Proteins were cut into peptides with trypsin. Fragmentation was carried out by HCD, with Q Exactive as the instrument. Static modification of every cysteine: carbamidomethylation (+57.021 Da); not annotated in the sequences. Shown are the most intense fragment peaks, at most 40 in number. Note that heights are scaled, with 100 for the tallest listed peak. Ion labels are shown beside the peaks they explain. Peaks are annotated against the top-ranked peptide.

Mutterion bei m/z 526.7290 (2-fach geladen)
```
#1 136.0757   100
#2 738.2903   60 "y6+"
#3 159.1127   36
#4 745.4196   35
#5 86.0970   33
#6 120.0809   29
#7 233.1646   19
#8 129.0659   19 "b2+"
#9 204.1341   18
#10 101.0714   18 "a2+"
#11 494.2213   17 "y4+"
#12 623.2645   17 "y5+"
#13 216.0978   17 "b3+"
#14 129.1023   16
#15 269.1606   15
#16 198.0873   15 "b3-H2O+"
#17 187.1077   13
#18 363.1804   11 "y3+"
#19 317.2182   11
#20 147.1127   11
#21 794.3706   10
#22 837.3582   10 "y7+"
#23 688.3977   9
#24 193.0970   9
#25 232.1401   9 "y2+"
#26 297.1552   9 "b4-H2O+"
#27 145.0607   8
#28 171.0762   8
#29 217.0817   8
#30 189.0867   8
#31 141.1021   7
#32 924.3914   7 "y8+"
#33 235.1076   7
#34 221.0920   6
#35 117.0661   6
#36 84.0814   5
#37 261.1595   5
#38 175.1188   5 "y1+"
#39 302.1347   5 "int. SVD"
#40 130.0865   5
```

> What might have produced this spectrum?
* GASVDEMMGR - 0.99

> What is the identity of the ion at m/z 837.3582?
The peak at m/z 837.3582 is y7+: the last 7 residues (VDEMMGR), charge 1+.

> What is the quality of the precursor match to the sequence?
Since the calculated m/z is 526.7286, the error works out to +0.7 ppm.

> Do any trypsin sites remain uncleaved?
Zero missed sites.

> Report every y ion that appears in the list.
y1, y2, y3, y4, y5, y6, y7 and y8.